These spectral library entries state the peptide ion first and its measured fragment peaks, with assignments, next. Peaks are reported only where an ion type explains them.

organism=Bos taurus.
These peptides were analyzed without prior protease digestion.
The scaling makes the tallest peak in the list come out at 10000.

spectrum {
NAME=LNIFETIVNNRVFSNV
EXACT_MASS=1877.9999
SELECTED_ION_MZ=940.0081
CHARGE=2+
ProductMz|Height|label
120.080|1349|Imm-F
200.139|759|a2
202.081|903|int SN
228.133|6509|b2
232.128|811|y2
341.217|3171|b3
700.365|1068|b6-H2O
718.378|729|b6
835.442|1368|y7
949.479|4976|y8
1048.549|10000|y9
1161.632|3779|y10
1262.678|7476|y11
1391.725|7314|y12
1413.781|1641|b12
1538.784|8545|y13
1651.873|870|y14
}
Estimated confidence: 99%